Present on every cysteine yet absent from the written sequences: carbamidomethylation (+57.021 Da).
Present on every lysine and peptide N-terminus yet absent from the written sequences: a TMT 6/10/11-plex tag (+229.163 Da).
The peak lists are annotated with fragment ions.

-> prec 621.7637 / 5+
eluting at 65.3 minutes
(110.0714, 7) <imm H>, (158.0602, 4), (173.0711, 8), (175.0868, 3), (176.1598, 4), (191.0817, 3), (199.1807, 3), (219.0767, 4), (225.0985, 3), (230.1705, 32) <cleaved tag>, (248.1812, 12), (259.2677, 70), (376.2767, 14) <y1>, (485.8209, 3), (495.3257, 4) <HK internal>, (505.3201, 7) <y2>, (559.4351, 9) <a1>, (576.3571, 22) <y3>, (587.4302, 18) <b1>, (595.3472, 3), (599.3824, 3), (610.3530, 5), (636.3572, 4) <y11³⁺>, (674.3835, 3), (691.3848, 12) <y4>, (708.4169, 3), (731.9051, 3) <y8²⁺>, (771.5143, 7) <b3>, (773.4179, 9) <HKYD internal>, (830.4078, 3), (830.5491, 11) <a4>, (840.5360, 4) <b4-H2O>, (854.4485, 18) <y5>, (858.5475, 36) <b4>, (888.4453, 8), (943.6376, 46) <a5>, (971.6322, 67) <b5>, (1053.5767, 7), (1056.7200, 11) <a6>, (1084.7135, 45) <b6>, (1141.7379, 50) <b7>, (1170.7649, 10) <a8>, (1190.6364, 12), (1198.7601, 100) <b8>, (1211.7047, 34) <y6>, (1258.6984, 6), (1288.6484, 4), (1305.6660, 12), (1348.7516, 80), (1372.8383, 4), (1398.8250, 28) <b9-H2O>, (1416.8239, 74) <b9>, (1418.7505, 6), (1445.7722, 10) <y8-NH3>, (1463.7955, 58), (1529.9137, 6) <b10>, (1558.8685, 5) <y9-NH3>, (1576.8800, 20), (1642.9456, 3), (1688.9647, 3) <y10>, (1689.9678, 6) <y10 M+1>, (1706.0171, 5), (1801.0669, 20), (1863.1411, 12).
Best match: KPSSILGGW(diox)IINHKYDAEK
Estimated probability: 90%
Mods: dioxidation on W9; Calculated mass: 3103.7841 Da; Precursor mass error: -0.7 ppm; Share of listed intensity explained: 64%; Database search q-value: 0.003; Residues whose order the peaks leave open: P2-S3, N12-H13

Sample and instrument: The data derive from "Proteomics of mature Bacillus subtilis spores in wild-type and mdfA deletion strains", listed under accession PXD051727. The sample material stems from Bacillus subtilis PY79. Conditions of this sample: strain: PY79; material: mature spores; extract: high pH reversed-phase peptide fraction; fraction: 7. Peptides were generated by digestion with trypsin. Acquisition instrument: Orbitrap Fusion.